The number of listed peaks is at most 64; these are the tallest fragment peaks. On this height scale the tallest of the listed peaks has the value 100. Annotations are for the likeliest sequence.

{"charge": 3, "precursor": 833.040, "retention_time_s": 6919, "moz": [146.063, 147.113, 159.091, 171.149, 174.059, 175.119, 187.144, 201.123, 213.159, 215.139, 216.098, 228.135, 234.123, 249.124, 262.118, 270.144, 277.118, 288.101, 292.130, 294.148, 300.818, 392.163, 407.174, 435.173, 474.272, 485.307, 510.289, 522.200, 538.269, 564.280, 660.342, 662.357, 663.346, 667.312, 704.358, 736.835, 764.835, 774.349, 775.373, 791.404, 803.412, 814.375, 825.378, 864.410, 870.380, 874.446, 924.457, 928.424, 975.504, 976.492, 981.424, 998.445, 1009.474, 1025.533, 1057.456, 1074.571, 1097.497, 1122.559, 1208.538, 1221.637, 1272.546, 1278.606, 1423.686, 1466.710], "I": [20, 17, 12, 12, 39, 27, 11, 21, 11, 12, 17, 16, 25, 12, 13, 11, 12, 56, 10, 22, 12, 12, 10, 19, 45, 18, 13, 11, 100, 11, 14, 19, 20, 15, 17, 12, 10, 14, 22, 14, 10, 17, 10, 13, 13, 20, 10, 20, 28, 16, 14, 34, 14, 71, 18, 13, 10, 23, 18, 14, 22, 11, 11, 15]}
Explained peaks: 538.269 [y4] | 288.101 [b2] | 474.272 [y4-64] | 174.059 [b1] | 998.445 [b8] | 1272.546 [y10] | 294.148 [y2] | 146.063 [a1] | 928.424 [y7] | 435.173 [b3] | 1208.538 [b10-17] | 1057.456 [y8] | 147.113 [y1] | 814.375 [y6] | 667.312 [y5] | 981.424 [b8-17] | 870.380 [b7] | 392.163 [internal-PFM(+15.99)] | 277.118 [y2-17] | 522.200 [b4] | 292.130 [internal-FSG] | 1097.497 [b9] | 407.174 [a3]
Proposed sequence: (+42.01)-MNFSGKYQVQSQENFEPFM(+15.99)K, probability 0.90
Modifications: acetylation on the N-terminus and oxidation on M19
Chemical formula: C111H161N27O35S2
Theoretical neutral mass: 2496.1090 Da
Matched intensity: 45%
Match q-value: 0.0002
Protein match: Fatty acid-binding protein, liver (Fabp1, P02692)
Location: 1-20
Order taken from the database: G5-Y7, S11-Q12, P17-F18

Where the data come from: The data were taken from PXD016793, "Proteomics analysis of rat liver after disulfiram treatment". Sample from Rattus norvegicus. The sample: strain: Sprague-Dawley; material: liver; treatment: none (standard diet alone); dose: 0 mg/kg body weight; medium: standard diet; time: 12 weeks. The sample was digested using trypsin. For these measurements the instrument was Q Exactive and fragmentation was done by HCD.